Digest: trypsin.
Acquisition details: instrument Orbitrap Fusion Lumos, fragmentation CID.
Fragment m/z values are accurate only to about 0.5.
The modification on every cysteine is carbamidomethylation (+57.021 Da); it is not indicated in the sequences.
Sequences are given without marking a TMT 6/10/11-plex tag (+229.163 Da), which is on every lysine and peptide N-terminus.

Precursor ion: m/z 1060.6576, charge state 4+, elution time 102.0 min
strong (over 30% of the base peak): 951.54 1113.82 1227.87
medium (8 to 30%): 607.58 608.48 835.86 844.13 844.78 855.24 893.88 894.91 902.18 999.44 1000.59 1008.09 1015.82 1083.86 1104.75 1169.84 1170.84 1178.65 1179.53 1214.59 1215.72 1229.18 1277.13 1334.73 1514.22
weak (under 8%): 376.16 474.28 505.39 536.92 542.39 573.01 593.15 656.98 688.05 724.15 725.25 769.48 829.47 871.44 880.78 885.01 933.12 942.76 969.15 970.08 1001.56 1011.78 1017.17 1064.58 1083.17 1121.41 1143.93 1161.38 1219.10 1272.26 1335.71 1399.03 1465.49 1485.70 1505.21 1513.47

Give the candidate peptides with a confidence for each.
FSEMMNNMGGDEDVDLPEVDGADDDS[+79.9663]QDS[+79.9663]DDEK
ID confidence: 99%
Lower-ranked matches: -

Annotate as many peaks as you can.
y17++ at 1113.82 | y19++ or b20++ at 1227.87 | b16++ at 1008.09 | y18++ at 1169.84 | b8+ or y8-H3PO4+ at 1214.59 | y19-H3PO4++ at 1178.65 | y15++ at 1000.59 | y20++ at 1277.13 | b5+ at 855.24 | y21++ at 1334.73 | y5+ at 902.18 | y16-H3PO4++ at 1015.82 | y17-H3PO4++ at 1064.58 | b4+ at 724.15 | y1+ at 376.16 | y11++ at 829.47 | y22++ at 1399.03 | y6+ at 1017.17 | b3+ at 593.15 | y25++ at 1513.47 | y2+ at 505.39